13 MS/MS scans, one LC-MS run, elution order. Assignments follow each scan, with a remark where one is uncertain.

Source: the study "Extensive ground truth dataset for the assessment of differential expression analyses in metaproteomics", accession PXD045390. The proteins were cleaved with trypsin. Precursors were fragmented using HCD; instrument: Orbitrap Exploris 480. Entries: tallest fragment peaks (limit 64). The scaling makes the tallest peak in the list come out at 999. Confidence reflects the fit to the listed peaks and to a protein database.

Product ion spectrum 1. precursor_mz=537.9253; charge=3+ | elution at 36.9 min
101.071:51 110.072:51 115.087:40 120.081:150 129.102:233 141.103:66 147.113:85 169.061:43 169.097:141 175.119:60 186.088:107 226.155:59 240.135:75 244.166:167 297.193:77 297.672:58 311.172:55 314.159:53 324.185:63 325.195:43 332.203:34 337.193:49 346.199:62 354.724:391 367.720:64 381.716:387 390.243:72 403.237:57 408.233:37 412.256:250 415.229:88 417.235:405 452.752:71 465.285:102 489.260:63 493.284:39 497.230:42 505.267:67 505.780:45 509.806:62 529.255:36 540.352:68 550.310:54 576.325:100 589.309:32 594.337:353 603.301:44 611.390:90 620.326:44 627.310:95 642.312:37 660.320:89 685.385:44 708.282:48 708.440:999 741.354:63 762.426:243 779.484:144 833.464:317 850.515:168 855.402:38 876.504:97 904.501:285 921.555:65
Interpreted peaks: {"129.102": "y1-H2O", "120.081": "Imm-F", "627.310": "y7", "660.320": "b6", "415.229": "y5", "147.113": "y1", "489.260": "b4", "741.354": "y9", "314.159": "y7 2+", "101.071": "Imm-Q", "603.301": "b5", "855.402": "y10", "642.312": "b6-H2O"}
Rank 1: RFGQNGPNGGPN(+0.98)GPGGK
How sure: 0.90
Close rivals: none found
Mods: deamidation on N12; Chemical formula: C67H102N24O23; Precursor error: -0.6 ppm

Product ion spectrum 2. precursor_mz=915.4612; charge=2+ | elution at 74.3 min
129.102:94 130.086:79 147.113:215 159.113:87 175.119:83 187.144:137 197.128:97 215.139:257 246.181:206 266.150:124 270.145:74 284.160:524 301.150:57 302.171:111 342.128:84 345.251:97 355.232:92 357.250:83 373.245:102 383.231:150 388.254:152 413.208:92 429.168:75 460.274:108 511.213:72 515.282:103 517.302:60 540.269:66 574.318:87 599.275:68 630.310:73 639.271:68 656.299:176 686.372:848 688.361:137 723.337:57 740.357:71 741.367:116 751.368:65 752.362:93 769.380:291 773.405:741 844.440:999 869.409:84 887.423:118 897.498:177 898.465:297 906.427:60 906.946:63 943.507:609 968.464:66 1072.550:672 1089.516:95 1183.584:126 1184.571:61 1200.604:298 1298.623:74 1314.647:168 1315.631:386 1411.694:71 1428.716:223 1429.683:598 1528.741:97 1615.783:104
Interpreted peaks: {"844.440": "y8", "686.372": "y6", "773.405": "y7", "1072.550": "y10", "943.507": "y9", "1429.683": "y13", "284.160": "b3-H2O", "1315.631": "y12", "1200.604": "y11", "215.139": "b2", "147.113": "y1", "246.181": "y2", "383.231": "b4-H2O", "187.144": "a2", "1183.584": "y11-NH3", "302.171": "b3", "460.274": "y4", "1615.783": "y15", "515.282": "b5", "345.251": "y3", "197.128": "b2-H2O", "1528.741": "y14", "129.102": "y1-H2O", "342.128": "PED internal", "869.409": "b8-H2O", "130.086": "y1-NH3", "1298.623": "y12-NH3", "630.310": "b6", "740.357": "b7-H2O", "968.464": "b9-H2O", "540.269": "PEDVV internal", "906.946": "prec-NH3 2+", "301.150": "SVN internal"}
Rank 1: ITSVNN(+0.98)QEVASPEDVVK
How sure: 0.95
Close rivals: ITSVN(+0.98)NQEVASPEDVVK (confidence 0.05)
Mods: deamidation on N6; Chemical formula: C77H128N20O31; Precursor error: +1.3 ppm

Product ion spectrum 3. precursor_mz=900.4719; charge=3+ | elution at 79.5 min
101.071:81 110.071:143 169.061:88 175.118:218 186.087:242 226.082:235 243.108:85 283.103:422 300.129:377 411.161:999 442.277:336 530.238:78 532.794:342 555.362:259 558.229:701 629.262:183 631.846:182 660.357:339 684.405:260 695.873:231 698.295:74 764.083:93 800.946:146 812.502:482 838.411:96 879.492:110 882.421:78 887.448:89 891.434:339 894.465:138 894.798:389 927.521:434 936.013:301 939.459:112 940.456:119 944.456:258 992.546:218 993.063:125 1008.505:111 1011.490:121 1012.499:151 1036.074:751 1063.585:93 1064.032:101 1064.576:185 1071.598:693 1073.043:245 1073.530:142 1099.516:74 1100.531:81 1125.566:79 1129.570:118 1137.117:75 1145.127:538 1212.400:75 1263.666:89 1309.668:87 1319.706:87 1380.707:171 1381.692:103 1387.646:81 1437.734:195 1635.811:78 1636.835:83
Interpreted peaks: nothing assigned
Rank 1: no reliable match

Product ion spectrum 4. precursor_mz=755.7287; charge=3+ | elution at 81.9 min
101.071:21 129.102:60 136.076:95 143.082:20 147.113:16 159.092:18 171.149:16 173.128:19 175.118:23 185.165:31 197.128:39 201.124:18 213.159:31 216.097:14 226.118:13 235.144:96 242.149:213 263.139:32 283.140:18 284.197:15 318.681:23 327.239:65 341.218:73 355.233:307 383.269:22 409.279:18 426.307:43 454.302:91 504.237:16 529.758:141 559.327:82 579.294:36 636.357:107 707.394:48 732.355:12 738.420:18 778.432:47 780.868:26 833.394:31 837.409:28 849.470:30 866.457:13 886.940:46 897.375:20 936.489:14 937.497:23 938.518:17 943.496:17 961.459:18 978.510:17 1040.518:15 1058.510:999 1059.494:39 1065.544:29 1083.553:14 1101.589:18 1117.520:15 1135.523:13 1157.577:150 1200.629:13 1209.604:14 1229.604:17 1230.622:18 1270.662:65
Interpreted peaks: {"636.357": "y5", "1270.662": "b13-NH3", "707.394": "y6", "778.432": "y7", "849.470": "y8", "1065.544": "y10", "318.681": "y5 2+", "175.118": "y1", "1101.589": "b11", "943.496": "b9", "978.510": "y9", "1083.553": "b11-H2O", "1200.629": "b12"}
Rank 1: ADLSSLKDLGTVSEAAAPAH(+57.02)VR
How sure: 0.35
Close rivals: none found

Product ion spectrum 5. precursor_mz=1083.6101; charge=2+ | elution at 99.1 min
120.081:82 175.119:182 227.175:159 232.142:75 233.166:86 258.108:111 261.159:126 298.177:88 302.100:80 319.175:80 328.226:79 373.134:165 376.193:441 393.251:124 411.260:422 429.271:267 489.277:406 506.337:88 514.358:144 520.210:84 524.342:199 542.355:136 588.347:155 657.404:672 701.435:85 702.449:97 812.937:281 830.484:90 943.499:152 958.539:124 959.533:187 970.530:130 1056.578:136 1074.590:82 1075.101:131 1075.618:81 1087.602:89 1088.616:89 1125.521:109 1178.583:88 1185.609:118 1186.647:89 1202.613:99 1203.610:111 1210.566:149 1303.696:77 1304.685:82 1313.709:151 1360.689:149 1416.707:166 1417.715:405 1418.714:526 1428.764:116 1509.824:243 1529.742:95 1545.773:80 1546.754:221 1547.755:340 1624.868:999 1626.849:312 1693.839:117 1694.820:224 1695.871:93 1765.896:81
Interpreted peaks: {"1624.868": "y16", "657.404": "y7", "411.260": "b4-H2O", "812.937": "y16 2+", "429.271": "b4", "1509.824": "b14", "524.342": "b5-H2O", "175.119": "y1", "227.175": "b2", "943.499": "y10", "1313.709": "y13", "514.358": "a5", "542.355": "b5", "1056.578": "y11", "1075.101": "prec-NH3 2+", "970.530": "y19 2+", "1185.609": "y12", "1428.764": "y14", "1074.590": "prec-H2O 2+", "328.226": "b3"}
Rank 1: ILTTLPVDKEINGN(+0.98)GAGIAIR
How sure: 0.95
Close rivals: none found
Mods: deamidation on N14; Chemical formula: C95H164N26O31; Precursor error: +0.0 ppm

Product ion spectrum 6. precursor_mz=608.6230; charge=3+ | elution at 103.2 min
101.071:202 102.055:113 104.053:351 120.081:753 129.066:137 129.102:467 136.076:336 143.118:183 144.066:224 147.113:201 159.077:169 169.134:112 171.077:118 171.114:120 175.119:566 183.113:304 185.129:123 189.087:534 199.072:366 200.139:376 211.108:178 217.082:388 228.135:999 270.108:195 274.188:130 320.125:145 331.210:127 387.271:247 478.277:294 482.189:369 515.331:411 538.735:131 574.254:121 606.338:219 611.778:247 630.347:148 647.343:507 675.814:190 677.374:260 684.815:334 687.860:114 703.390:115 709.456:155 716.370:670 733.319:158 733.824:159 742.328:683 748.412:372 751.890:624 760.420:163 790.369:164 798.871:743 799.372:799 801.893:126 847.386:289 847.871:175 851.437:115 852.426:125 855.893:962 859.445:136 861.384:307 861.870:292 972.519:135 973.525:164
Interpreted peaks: {"228.135": "b2", "855.893": "y15 2+", "799.372": "y14 2+ 13C", "120.081": "Imm-F", "798.871": "y14 2+", "742.328": "y13 2+", "175.119": "y1", "200.139": "a2", "748.412": "y7", "684.815": "y12 2+", "478.277": "y4", "847.386": "y15-NH3 2+", "677.374": "y6", "611.778": "y11-NH3 2+", "606.338": "y5", "101.071": "Imm-Q", "675.814": "y12-H2O 2+", "211.108": "b2-NH3", "733.824": "y13-H2O 2+ 13C", "733.319": "y13-H2O 2+", "274.188": "y2", "331.210": "y3", "185.129": "LA internal", "102.055": "Imm-E"}
Rank 1: LNIDENPELAAQFGVR with a calcium ion in place of two protons (+37.947 Da); the site is not settled
How sure: 0.90
Close rivals: none found

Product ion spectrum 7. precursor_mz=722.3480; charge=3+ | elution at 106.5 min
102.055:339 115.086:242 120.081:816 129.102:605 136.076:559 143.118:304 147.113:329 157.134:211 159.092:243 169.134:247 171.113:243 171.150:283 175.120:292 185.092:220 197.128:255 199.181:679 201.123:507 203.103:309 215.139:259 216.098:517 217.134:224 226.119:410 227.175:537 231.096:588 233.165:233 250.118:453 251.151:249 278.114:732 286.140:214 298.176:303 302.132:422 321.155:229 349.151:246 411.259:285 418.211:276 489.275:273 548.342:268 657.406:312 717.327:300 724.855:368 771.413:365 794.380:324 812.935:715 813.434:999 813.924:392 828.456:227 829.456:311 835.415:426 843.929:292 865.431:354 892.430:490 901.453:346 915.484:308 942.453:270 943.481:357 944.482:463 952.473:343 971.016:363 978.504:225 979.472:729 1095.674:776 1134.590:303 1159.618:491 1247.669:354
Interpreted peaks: {"120.081": "Imm-F", "979.472": "y9", "216.098": "b2", "892.430": "y8", "835.415": "y7", "724.855": "y14 2+", "771.413": "y7-CH4SO", "102.055": "Imm-E", "717.327": "b6", "175.120": "y1", "418.211": "y7 2+"}
Rank 1: TNIEC(+57.02)VPAGPFSGPM(+15.99)VVSMR
How sure: 0.55
Close rivals: TNIEC(+57.02)VPAGPFSGPMVVSM(+15.99)R (confidence 0.35)

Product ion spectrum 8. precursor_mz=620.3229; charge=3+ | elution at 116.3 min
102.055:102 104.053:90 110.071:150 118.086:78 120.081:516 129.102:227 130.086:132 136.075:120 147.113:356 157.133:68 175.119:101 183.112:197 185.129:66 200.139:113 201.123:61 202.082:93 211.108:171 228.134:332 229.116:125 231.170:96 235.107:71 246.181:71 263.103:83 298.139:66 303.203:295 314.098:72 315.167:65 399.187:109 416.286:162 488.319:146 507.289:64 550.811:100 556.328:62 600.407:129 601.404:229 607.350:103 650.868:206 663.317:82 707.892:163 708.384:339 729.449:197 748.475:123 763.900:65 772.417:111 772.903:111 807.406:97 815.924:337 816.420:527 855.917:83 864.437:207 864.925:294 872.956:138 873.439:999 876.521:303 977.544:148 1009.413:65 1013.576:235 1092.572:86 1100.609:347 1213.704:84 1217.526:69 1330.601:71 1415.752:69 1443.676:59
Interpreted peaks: {"873.439": "y16 2+", "816.420": "y15 2+", "120.081": "Imm-F", "147.113": "y1", "1100.609": "y10", "708.384": "y13 2+", "228.134": "b2", "876.521": "y8", "303.203": "y3", "864.925": "y16-NH3 2+", "1013.576": "y9", "129.102": "y1-H2O", "864.437": "y16-H2O 2+", "650.868": "y12 2+", "183.112": "SL-H2O internal", "729.449": "y7", "211.108": "b2-NH3", "416.286": "y4", "110.071": "Imm-H", "130.086": "y1-NH3", "600.407": "y6", "200.139": "a2", "772.903": "y14 2+", "607.350": "y11 2+", "102.055": "Imm-E", "550.811": "y10 2+", "202.082": "NS internal", "1213.704": "y11", "1330.601": "b12", "246.181": "y2", "1415.752": "y13", "157.133": "AL-CO internal", "298.139": "b3-NH3", "185.129": "AL internal", "763.900": "y14-H2O 2+", "315.167": "b3", "507.289": "y9 2+", "201.123": "SL internal", "1443.676": "b13"}
Rank 1: INSEN(+0.98)SLSHFEALLGVK
How sure: 0.98
Close rivals: none found
Mods: deamidation on N5; Chemical formula: C82H131N21O28; Precursor error: -0.2 ppm

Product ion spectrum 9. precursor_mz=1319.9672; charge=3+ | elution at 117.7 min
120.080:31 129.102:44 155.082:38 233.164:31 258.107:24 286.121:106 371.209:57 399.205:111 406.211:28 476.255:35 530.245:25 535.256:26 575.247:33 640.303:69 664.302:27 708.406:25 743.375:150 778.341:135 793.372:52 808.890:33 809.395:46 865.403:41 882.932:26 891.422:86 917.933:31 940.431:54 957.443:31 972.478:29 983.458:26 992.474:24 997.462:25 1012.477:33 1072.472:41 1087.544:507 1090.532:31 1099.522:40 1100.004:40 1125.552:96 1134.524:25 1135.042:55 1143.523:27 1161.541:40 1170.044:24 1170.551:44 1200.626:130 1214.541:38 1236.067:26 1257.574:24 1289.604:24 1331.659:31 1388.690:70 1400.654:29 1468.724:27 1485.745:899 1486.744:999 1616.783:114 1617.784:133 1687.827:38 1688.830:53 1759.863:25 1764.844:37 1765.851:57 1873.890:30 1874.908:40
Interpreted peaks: {"1486.744": "y13 13C", "1485.745": "y13", "1087.544": "y9", "743.375": "y13 2+", "778.341": "y6", "1617.784": "y14 13C", "1200.626": "y10", "1616.783": "y14", "399.205": "PGML internal", "286.121": "MPG internal", "1125.552": "b11", "891.422": "y7", "1388.690": "y12", "640.303": "PQNSNV internal", "1765.851": "b17 13C", "940.431": "b9", "1688.830": "y15 13C", "793.372": "b8", "809.395": "y14 2+ 13C", "1170.551": "b23 2+ 13C", "129.102": "y1-H2O", "1874.908": "y17 13C", "1161.541": "b23-NH3 2+", "1687.827": "y15", "155.082": "PG internal", "1764.844": "b17", "476.255": "b5", "808.890": "y14 2+", "917.933": "b18-NH3 2+", "120.080": "Imm-F", "1331.659": "y11", "233.164": "a2", "1873.890": "y17", "972.478": "y8-H2O", "406.211": "y3", "664.302": "y5", "1468.724": "y13-NH3", "983.458": "b19-NH3 2+", "882.932": "b17 2+", "535.256": "y4", "1134.524": "b22 2+", "997.462": "b10", "258.107": "DAA internal", "1170.044": "b23 2+"}
Rank 1: LFSGASTEFGKPQNSNVSMVDAAMPGMLPVINEEC(+57.02)VK as its M+3 isotope
How sure: 0.90
Close rivals: none found
Mods: carbamidomethylation on C35; Chemical formula: C170H272N44O56S4

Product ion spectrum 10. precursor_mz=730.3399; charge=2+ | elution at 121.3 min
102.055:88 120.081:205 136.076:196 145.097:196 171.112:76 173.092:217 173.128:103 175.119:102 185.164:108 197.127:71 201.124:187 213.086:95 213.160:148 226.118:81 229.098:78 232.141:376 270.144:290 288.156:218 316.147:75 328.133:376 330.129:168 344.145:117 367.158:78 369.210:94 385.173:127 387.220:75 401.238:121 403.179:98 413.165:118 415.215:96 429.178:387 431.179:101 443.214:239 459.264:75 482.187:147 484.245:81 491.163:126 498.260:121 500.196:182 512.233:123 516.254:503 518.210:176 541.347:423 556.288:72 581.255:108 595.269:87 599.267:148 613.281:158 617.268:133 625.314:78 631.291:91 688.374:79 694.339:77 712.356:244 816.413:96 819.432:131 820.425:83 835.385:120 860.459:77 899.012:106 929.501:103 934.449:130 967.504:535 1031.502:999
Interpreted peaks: {"1031.502": "y9", "967.504": "y9-CH4SO", "516.254": "y9 2+", "541.347": "y5", "429.178": "b4", "328.133": "b3", "232.141": "y2", "270.144": "ATP internal", "934.449": "y8", "385.173": "ATPD internal", "491.163": "PDMM(+15.99) internal", "175.119": "y1", "229.098": "a2"}
Rank 1: C(+39.99)IATPDMM(+15.99)PLVGR
How sure: 0.65
Close rivals: C(+39.99)IATPDM(+15.99)MPLVGR (confidence 0.10)

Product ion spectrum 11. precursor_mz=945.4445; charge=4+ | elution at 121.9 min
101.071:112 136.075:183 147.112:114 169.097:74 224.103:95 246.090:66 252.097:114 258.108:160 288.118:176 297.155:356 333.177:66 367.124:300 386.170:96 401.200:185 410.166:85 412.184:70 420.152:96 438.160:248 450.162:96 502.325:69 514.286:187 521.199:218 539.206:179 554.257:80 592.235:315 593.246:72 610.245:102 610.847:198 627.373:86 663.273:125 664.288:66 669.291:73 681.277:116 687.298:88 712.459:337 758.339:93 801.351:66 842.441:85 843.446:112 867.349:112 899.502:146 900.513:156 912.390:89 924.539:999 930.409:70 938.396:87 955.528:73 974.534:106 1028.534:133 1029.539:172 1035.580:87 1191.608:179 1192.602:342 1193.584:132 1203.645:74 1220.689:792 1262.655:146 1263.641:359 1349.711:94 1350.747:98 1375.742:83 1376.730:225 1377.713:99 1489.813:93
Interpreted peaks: {"924.539": "y8", "1220.689": "y11", "297.155": "PAQ internal", "712.459": "y6", "592.235": "b7-H2O", "367.124": "b4", "438.160": "b5", "521.199": "b6-H2O", "610.847": "y11 2+", "136.075": "Imm-Y", "539.206": "b6", "288.118": "DAT internal", "258.108": "QE internal", "663.273": "b8-H2O", "681.277": "b8", "147.112": "y1", "252.097": "b3", "867.349": "b10", "101.071": "Imm-Q", "610.245": "b7", "420.152": "b5-H2O", "386.170": "QQE internal", "224.103": "a3", "1349.711": "y12", "1035.580": "y9-NH3", "938.396": "b11", "410.166": "a5", "1203.645": "y11-NH3", "169.097": "PA internal", "412.184": "AQPD internal", "502.325": "y4"}
Rank 1: N(-17.03)GPDATAADAAADATAYVENETAQQEPAQPDPIELLK
How sure: 0.35
Close rivals: none found

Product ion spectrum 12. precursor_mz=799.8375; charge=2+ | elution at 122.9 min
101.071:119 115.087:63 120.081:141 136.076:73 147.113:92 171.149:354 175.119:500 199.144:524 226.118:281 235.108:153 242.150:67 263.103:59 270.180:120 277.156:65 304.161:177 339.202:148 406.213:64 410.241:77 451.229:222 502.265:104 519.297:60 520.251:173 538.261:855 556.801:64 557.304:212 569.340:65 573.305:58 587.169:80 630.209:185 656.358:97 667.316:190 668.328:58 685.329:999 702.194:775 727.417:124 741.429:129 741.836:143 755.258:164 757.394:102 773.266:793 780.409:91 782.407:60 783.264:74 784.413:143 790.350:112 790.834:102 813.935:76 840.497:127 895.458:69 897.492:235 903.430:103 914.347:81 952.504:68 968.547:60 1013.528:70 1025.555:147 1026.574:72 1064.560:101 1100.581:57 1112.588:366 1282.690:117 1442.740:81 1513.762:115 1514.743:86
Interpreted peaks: {"685.329": "y5", "538.261": "y4", "702.194": "b6", "175.119": "y1", "451.229": "y3", "667.316": "y5-H2O", "304.161": "y2", "520.251": "y4-H2O", "235.108": "a2", "120.081": "Imm-F", "790.834": "prec-H2O 2+", "780.409": "y6-H2O", "914.347": "b8", "587.169": "b5", "263.103": "b2"}
Rank 1: DFNADDVIFSFER with an aluminium ion in place of three protons (+23.958 Da) (unlocalised)
How sure: 0.90
Close rivals: none found

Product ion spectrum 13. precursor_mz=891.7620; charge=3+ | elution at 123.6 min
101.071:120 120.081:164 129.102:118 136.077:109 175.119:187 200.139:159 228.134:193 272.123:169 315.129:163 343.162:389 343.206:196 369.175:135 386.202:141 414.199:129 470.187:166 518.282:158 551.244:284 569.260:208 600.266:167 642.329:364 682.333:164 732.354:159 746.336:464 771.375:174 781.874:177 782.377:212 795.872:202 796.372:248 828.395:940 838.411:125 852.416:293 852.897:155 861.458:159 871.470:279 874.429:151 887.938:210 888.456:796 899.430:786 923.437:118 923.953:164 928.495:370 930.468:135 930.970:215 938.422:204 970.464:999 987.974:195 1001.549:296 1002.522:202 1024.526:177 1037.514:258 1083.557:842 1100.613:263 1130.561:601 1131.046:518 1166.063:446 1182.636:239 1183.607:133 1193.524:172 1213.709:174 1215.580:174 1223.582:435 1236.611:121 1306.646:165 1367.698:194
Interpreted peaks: {"970.464": "y10", "828.395": "y8", "1083.557": "y11", "899.430": "y9", "1130.561": "y22 2+", "1166.063": "y23 2+", "1223.582": "y24 2+", "343.162": "b4", "642.329": "y6", "1037.514": "y20 2+", "1182.636": "y12", "930.970": "y18 2+ 13C", "343.206": "y3", "987.974": "y19 2+", "1367.698": "y14", "228.134": "b3", "175.119": "y1", "771.375": "y7", "272.123": "GVD internal", "600.266": "b7", "315.129": "EGQ internal", "200.139": "a3", "386.202": "a5", "930.468": "y18 2+", "414.199": "b5", "101.071": "a2"}
Rank 1: AGVDAGEVDEVILGQVLAAGEGQNPAR with a calcium ion in place of two protons (+37.947 Da); the site is not settled
How sure: 0.90
Close rivals: none found